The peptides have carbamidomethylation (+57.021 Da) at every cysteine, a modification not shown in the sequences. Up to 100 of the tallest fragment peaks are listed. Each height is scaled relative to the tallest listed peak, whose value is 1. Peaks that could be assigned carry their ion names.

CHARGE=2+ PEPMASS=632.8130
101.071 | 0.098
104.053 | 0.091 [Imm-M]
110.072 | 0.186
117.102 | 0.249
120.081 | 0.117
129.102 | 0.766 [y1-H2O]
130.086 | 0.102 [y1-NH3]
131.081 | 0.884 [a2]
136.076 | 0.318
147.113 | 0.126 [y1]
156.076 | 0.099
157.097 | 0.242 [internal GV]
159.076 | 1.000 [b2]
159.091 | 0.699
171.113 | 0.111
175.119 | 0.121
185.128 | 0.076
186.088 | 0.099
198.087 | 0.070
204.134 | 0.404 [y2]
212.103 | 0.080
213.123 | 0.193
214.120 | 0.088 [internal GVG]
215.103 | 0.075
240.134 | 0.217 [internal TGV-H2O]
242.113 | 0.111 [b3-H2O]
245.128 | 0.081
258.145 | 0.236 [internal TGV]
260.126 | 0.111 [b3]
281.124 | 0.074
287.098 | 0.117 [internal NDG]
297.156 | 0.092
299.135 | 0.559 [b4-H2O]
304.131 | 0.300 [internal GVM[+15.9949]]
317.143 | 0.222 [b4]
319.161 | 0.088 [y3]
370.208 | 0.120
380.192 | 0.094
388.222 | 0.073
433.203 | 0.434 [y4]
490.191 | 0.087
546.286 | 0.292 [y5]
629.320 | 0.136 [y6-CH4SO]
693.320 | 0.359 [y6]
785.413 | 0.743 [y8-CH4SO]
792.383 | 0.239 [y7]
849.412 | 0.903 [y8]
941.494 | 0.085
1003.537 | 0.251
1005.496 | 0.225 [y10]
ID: SATGVGVM[+15.9949]LNDGK
Confidence: 99%
Next best: none in contention
Elemental formula: C51H89N15O20S
Calculated mass: 1263.6129 Da
Error: -1.1 ppm
Cleavages seen: 11 of 12
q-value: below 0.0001
Precursor neutral mass: 1263.611 Da
Stretches of unproven order: S1-A2

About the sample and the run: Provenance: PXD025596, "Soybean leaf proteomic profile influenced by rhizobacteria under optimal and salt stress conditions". Species sampled: Glycine max. Experimental condition: material: leaf; setting: growth chamber, vermiculite; time: 28 days after planting. Digestion: trypsin. These spectra were measured on Q Exactive HF.